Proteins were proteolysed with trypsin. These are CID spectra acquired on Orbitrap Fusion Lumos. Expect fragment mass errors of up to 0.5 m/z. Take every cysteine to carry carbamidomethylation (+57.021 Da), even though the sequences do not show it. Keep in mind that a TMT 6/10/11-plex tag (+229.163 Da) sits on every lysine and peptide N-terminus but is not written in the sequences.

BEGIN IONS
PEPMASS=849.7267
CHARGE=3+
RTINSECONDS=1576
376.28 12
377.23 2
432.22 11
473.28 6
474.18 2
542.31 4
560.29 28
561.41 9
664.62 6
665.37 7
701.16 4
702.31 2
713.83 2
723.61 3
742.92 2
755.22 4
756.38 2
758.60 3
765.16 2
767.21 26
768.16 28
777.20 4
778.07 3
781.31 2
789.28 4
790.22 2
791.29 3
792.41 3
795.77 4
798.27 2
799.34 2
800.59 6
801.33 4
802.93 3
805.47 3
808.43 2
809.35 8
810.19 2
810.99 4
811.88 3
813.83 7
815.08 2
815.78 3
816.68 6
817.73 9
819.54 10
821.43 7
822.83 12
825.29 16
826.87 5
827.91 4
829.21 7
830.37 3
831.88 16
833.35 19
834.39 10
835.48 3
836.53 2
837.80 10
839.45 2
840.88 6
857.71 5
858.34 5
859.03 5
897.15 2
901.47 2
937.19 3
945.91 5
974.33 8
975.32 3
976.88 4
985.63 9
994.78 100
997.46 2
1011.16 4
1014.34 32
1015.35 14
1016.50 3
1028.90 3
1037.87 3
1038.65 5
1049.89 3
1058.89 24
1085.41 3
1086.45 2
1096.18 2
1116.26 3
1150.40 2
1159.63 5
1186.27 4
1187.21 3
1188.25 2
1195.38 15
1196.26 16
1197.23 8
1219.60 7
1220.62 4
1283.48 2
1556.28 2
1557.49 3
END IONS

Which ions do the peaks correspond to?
{"y1": 376.28, "y2": 473.28, "y3": 560.29, "y6": 833.35, "y10": 1219.60, "y13++": 767.21, "y17++": 976.88, "y18++": 1058.89, "b2": 432.22, "b4": 755.22, "b7": 1014.34, "b8": 1085.41, "b17++": 994.78, "b18++": 1037.87, "y3-H2O": 542.31, "b17-H2O++": 985.63, "y14++ or b5-NH3": 825.29, "y1 M+1": 377.23, "y2 M+1": 474.18, "y3 M+1": 561.41, "b4 M+1": 756.38, "y6 M+1": 834.39, "b7 M+1": 1015.35, "y10 M+1": 1220.62}

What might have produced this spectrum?
  SDYCSGDASRPSSDSADSPK (99%)

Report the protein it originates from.
Rho guanine nucleotide exchange factor 12 (ARHGEF12, A0A4X1VLG1), residues 292 to 311 (not unique: other genes encoding it, 21).

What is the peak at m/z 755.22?
The ion b4 accounts for m/z 755.22: the first 4 residues (SDYC), charge 1+.

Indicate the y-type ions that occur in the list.
y1, y2, y3, y6, y10, y13, y17 and y18.